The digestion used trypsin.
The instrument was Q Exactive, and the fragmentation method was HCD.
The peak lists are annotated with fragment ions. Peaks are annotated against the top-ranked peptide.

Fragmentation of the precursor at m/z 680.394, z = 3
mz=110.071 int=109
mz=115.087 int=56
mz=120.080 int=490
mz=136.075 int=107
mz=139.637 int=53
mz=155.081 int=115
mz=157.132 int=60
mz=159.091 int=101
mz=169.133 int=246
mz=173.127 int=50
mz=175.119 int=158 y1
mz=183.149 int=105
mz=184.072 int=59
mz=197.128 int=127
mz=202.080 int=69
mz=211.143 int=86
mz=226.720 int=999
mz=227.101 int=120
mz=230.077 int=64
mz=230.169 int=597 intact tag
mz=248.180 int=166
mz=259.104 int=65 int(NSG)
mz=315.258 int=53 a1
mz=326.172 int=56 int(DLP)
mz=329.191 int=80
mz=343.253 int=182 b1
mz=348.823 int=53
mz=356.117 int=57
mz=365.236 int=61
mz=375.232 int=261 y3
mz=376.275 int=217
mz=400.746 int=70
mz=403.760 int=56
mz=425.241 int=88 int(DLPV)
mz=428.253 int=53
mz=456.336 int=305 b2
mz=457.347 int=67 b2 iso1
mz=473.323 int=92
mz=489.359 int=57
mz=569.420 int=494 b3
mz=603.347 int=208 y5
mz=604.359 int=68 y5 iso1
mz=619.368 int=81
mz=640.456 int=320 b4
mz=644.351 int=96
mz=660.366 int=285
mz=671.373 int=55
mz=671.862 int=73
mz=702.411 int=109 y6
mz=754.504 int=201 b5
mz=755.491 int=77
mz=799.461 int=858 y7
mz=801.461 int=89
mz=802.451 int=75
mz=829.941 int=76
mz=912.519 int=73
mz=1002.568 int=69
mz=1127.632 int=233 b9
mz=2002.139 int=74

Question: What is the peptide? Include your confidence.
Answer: (tmt)-LLIANSGNDLPVIDLSR
Assignment confidence: 99%

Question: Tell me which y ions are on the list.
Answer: y1, y3, y5, y6 and y7.

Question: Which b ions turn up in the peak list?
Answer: b1, b2, b3, b4, b5 and b9.

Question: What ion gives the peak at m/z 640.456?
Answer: At m/z 640.456: b4, corresponding to the first 4 residues (LLIA), charge 1+.

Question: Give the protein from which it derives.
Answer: Damage-control phosphatase At2g17340 (At2g17340, Q949P3), residues 284 to 300 (other genes whose proteins hold it: 3).